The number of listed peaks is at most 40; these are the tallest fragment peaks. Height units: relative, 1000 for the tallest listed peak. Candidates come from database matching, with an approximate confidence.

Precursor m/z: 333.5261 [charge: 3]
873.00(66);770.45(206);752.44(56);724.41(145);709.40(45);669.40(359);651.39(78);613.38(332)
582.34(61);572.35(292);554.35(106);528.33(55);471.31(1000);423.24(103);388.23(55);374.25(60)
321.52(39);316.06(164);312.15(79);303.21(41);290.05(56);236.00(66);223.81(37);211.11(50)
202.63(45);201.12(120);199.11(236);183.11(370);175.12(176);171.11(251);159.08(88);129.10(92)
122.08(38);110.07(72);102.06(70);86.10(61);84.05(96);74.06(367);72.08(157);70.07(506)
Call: EVTPTPAKR, probability 0.99
Mods: none | Formula: C43H75N13O14 | Precursor error: +0.8 ppm | Explained intensity: 67% | Cleavages seen: 7 of 8 | Protein: BCL-6 corepressor-like protein 1 (BCORL1, Q5H9F3) | Protein positions: 1257-1265 | Species: Homo sapiens | Stretches of unproven order: E1-V2
Ions assigned: 70.07 (immonium P), 72.08 (immonium V), 74.06 (immonium T), 84.05 (immonium E-H2O), 102.06 (a1), 171.11 (internal TP-CO), 175.12 (y1), 199.11 (internal TP), 201.12 (a2), 211.11 (b2-H2O), 223.81 (y6^3), 303.21 (y2), 312.15 (b3-H2O), 374.25 (y3), 471.31 (y4), 572.35 (y5), 651.39 (y6-H2O), 669.40 (y6), 752.44 (y7-H2O), 770.45 (y7)

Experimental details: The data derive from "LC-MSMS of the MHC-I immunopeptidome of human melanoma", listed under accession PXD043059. organism=Homo sapiens. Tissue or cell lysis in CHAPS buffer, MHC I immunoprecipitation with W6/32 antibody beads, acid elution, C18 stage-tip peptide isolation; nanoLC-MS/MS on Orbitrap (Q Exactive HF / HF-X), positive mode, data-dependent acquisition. Sample details: extract: MHC class I immunoprecipitated peptides. No protease was used to prepare these peptides.